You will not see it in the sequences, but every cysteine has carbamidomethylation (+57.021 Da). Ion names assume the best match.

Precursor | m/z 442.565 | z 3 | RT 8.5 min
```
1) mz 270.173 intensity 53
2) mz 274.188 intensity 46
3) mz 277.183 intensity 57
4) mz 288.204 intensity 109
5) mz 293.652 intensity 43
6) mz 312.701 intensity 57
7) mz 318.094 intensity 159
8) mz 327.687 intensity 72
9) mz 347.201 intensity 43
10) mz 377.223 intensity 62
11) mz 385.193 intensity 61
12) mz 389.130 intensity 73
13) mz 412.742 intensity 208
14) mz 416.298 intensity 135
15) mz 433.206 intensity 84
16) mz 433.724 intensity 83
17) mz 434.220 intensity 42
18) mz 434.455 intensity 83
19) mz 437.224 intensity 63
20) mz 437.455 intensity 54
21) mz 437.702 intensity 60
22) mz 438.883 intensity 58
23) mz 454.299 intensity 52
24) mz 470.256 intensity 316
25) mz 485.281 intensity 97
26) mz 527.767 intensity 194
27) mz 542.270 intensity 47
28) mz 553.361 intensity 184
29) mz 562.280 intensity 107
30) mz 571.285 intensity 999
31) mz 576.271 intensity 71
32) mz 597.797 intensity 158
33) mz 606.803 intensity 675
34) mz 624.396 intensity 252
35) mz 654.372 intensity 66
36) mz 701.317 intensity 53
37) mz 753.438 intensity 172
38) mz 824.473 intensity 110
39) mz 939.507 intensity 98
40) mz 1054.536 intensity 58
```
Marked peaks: y2 +LR = 288.204, y3 +K = 416.298, y4 +H = 553.361, y4^2 = 277.183, y5 +A = 624.396, y5^2 = 312.701, y6 +E = 753.438, y6^2 = 377.223, y7 +A = 824.473, y7^2 = 412.742, y8 +D = 939.507, y8^2 = 470.256, y9 +D = 1054.536, y9^2 = 527.767, y10^2 +S = 571.285, y11^2 +A = 606.803, y10-H2O^2 = 562.280, y11-H2O^2 = 597.797, int SDD = 318.094, int ASDD = 389.130
Possible peptides: {"LASDDAEAHKLR": 0.99}
Calculated monoisotopic mass: 1324.6735 Da
Intensity explained: 77%
Protein's organism: Myxococcus xanthus
Residues the ladder does not order: L11-R12

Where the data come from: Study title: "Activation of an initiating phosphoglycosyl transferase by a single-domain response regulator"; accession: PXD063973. This one is from Myxococcus xanthus DK 1622. Experimental condition: strain: DK1622 background; material: cells. Proteins were cut into peptides with trypsin. The instrument was Orbitrap Exploris 480, and the fragmentation method was HCD.